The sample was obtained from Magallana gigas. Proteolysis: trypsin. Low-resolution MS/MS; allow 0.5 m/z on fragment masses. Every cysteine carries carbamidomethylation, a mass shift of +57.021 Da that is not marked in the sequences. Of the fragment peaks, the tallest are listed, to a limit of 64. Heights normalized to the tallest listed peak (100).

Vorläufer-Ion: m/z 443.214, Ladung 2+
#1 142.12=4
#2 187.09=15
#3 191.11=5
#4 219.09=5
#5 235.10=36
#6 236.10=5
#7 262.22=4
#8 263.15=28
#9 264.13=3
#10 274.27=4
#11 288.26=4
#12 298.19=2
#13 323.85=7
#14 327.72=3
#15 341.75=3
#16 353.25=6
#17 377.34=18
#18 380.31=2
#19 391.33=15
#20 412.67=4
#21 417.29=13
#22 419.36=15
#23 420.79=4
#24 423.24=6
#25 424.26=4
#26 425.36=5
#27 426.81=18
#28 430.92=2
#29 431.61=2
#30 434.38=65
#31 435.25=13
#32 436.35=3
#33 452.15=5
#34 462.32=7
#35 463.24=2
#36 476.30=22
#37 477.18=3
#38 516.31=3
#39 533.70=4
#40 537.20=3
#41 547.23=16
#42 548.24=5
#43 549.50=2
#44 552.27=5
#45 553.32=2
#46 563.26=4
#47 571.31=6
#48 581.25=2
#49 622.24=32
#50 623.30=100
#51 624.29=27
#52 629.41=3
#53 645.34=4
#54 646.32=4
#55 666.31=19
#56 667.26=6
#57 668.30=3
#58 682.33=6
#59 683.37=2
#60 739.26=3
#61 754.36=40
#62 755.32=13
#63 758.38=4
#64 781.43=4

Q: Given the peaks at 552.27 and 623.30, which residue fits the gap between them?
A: The step is 71.03; alanine (A) has residue mass 71.04 and matches it.

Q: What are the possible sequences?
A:
1) MMAEIYK (very likely, 95%)

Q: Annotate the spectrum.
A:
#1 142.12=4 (?)
#2 187.09=15 (?)
#3 191.11=5 (?)
#4 219.09=5 (?)
#5 235.10=36 (a2)
#6 236.10=5 (?)
#7 262.22=4 (?)
#8 263.15=28 (b2)
#9 264.13=3 (?)
#10 274.27=4 (?)
#11 288.26=4 (?)
#12 298.19=2 (?)
#13 323.85=7 (?)
#14 327.72=3 (?)
#15 341.75=3 (?)
#16 353.25=6 (?)
#17 377.34=18 (?)
#18 380.31=2 (?)
#19 391.33=15 (?)
#20 412.67=4 (?)
#21 417.29=13 (?)
#22 419.36=15 (?)
#23 420.79=4 (?)
#24 423.24=6 (y3)
#25 424.26=4 (?)
#26 425.36=5 (?)
#27 426.81=18 (?)
#28 430.92=2 (?)
#29 431.61=2 (?)
#30 434.38=65 (precursor-H2O++)
#31 435.25=13 (?)
#32 436.35=3 (?)
#33 452.15=5 (?)
#34 462.32=7 (?)
#35 463.24=2 (?)
#36 476.30=22 (?)
#37 477.18=3 (?)
#38 516.31=3 (?)
#39 533.70=4 (?)
#40 537.20=3 (?)
#41 547.23=16 (?)
#42 548.24=5 (?)
#43 549.50=2 (?)
#44 552.27=5 (y4)
#45 553.32=2 (y4 isotope)
#46 563.26=4 (?)
#47 571.31=6 (?)
#48 581.25=2 (?)
#49 622.24=32 (?)
#50 623.30=100 (y5)
#51 624.29=27 (y5 isotope)
#52 629.41=3 (?)
#53 645.34=4 (?)
#54 646.32=4 (?)
#55 666.31=19 (?)
#56 667.26=6 (?)
#57 668.30=3 (?)
#58 682.33=6 (?)
#59 683.37=2 (?)
#60 739.26=3 (b6)
#61 754.36=40 (y6)
#62 755.32=13 (y6 isotope)
#63 758.38=4 (?)
#64 781.43=4 (?)

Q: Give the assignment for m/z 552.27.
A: Assignment for m/z 552.27: y4, i.e. the last 4 residues (EIYK), charge 1+.

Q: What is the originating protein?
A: cathepsin X (A0A8W8K2C9), residues 700 to 706 (shared; other genes: 4).